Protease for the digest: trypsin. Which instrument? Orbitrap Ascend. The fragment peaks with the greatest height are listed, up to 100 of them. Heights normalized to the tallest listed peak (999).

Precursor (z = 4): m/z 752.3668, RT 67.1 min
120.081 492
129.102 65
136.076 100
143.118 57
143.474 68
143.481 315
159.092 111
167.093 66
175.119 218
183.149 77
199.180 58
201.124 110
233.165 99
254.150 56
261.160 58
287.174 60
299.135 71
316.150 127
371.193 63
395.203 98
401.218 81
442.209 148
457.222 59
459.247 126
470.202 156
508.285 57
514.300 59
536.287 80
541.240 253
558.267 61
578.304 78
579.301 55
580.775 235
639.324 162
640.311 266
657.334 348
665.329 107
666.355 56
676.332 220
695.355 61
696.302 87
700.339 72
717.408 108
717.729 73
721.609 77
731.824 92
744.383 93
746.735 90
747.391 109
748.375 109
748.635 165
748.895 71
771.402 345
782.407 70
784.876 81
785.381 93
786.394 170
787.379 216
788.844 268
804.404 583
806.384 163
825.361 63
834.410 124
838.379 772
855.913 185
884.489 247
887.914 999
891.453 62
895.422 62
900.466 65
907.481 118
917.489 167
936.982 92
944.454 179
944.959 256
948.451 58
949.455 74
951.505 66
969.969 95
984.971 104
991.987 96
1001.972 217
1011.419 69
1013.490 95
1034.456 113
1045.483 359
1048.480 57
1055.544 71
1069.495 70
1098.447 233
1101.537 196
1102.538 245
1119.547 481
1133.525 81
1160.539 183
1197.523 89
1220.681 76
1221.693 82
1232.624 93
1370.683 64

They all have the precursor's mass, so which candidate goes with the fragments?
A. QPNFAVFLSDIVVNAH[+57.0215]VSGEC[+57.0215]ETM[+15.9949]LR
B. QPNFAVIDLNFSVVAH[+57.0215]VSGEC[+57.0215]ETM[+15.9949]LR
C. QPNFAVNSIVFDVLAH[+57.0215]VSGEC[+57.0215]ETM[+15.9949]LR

A, peptide QPNFAVFLSDIVVNAH[+57.0215]VSGEC[+57.0215]ETM[+15.9949]LR. Count of matched b and y ions: 21 for A, 11 for B and 12 for C.

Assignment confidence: 90%
Fragment matches:
y1 175.119
y4 536.287
y5 665.329
y6 825.361
y8 1011.419
y9 1098.447
y10 1197.523
y11^2 696.302
y12^2 731.824
y13^2 788.844
y14^2 838.379
y15^2 887.914
y16^2 944.454
y17^2 1001.972
y18^2 1045.483
b5 558.267
b6 657.334
b7 804.404
b8 917.489
b10 1119.547
b11 1232.624
y9-CH4SO 1034.456
y10-CH4SO 1133.525
y14-CH4SO^2 806.384
y15-CH4SO^2 855.913
y17-CH4SO^2 969.969
y18-CH4SO^2 1013.490
b4-NH3 470.202
b5-NH3 541.240
b6-H2O 639.324
b6-NH3 640.311
b7-H2O 786.394
b7-NH3 787.379
b8-NH3 900.466
b10-H2O 1101.537
LS internal 201.124
FL-CO internal 233.165
FL internal 261.160
LSD internal 316.150
imm(F) 120.081
y16^2 13C 944.959
b10-H2O 13C 1102.538